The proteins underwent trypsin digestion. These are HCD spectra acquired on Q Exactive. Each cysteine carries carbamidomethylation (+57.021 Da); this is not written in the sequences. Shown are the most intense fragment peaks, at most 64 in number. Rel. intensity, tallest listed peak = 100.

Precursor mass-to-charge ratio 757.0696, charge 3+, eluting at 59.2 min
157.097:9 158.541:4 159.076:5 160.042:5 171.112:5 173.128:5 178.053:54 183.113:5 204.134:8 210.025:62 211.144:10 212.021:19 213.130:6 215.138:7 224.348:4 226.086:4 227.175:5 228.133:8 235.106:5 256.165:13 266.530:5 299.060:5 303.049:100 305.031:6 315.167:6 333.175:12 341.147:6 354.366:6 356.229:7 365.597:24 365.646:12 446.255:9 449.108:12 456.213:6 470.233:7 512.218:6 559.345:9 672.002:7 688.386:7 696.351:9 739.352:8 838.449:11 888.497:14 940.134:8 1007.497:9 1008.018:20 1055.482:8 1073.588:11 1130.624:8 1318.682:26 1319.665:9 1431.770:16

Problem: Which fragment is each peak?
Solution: 204.13 (y2 +GK), 333.18 (y3 +E), 446.26 (y4 +L), 559.35 (y5 +L), 688.39 (y6 +E), 888.50 (y8 +SL), 1073.59 (y11 +GGA), 1318.68 (y14 +STG), 1431.77 (y15 +I), 157.10 (b2 +VG), 256.17 (b3 +V), 315.17 (y3-H2O), 228.13 (internal-GVA)

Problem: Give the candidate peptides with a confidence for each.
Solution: VGVAGVMSHISTGGGASLELLEGK
Confidence: confident

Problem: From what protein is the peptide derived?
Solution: Phosphoglycerate kinase 1, chloroplastic (PGK1, Q9LD57), residues 442 to 465 (not unique: other genes encoding it, 2).

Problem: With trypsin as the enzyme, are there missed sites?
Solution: Zero.

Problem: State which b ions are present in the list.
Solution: b2 and b3.

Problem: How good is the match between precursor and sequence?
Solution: The calculated m/z equals 757.0667; accordingly, the error equals +3.8 ppm.